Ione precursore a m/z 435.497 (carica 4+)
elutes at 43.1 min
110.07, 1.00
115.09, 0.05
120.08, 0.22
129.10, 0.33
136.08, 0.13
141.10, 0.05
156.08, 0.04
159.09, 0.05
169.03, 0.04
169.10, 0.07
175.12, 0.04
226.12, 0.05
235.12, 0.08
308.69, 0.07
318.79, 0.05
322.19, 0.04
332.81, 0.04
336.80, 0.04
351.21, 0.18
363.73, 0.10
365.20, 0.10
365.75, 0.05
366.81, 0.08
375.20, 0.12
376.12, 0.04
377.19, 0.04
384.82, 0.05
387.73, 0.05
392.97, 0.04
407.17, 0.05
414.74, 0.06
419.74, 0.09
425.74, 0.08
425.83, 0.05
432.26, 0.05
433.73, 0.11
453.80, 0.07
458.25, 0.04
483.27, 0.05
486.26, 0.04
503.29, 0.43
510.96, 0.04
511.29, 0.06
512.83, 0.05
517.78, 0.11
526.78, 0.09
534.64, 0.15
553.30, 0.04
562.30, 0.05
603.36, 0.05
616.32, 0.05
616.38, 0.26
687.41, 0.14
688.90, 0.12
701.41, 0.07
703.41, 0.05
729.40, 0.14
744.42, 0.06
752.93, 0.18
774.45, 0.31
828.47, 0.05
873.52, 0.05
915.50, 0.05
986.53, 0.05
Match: HPQFRSIVSALKREA (prob. 99%)
Elemental formula: C77H127N25O21
Calculated monoisotopic mass: 1737.9638 Da
Bonds covered: 10 of 14
From protein: Complement C5 (C5, P01031)
Protein positions: 1202-1216
Measured neutral mass: 1737.959 Da
Ions assigned:
110.07, 1.00 [imm. H]
115.09, 0.05 [unknown]
120.08, 0.22 [imm. F]
129.10, 0.33 [unknown]
136.08, 0.13 [unknown]
141.10, 0.05 [unknown]
156.08, 0.04 [unknown]
159.09, 0.05 [unknown]
169.03, 0.04 [unknown]
169.10, 0.07 [unknown]
175.12, 0.04 [unknown]
226.12, 0.05 [int(PQ)]
235.12, 0.08 [b2]
308.69, 0.07 [y5²⁺]
318.79, 0.05 [unknown]
322.19, 0.04 [unknown]
332.81, 0.04 [unknown]
336.80, 0.04 [unknown]
351.21, 0.18 [unknown]
363.73, 0.10 [unknown]
365.20, 0.10 [unknown]
365.75, 0.05 [unknown]
366.81, 0.08 [unknown]
375.20, 0.12 [y3]
376.12, 0.04 [unknown]
377.19, 0.04 [b6²⁺]
384.82, 0.05 [unknown]
387.73, 0.05 [y7²⁺]
392.97, 0.04 [unknown]
407.17, 0.05 [unknown]
414.74, 0.06 [unknown]
419.74, 0.09 [unknown]
425.74, 0.08 [unknown]
425.83, 0.05 [unknown]
432.26, 0.05 [unknown]
433.73, 0.11 [b7²⁺]
453.80, 0.07 [unknown]
458.25, 0.04 [unknown]
483.27, 0.05 [b8²⁺]
486.26, 0.04 [y4-NH3]
503.29, 0.43 [y4]
510.96, 0.04 [unknown]
511.29, 0.06 [unknown]
512.83, 0.05 [unknown]
517.78, 0.11 [b9-H2O²⁺]
526.78, 0.09 [b9²⁺]
534.64, 0.15 [y14³⁺]
553.30, 0.04 [b10-H2O²⁺]
562.30, 0.05 [b10²⁺]
603.36, 0.05 [unknown]
616.32, 0.05 [int(PQFRS)]
616.38, 0.26 [y5]
687.41, 0.14 [y6]
688.90, 0.12 [y12²⁺]
701.41, 0.07 [unknown]
703.41, 0.05 [unknown]
729.40, 0.14 [int(PQFRSI)]
744.42, 0.06 [y13-NH3²⁺]
752.93, 0.18 [y13²⁺]
774.45, 0.31 [y7]
828.47, 0.05 [unknown]
873.52, 0.05 [y8]
915.50, 0.05 [unknown]
986.53, 0.05 [unknown]

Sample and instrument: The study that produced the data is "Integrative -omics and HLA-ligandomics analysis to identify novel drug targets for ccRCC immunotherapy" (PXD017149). The biological source of the sample is Homo sapiens. Recorded for this sample: material: tumor tissue; clinical group: clear cell renal cell carcinoma; extract: HLA class II peptides (Tü39 and L243 immunoprecipitation). The spectra come from peptides that were not subjected to protease digestion. Instrument: LTQ Orbitrap (fragmentation by HCD).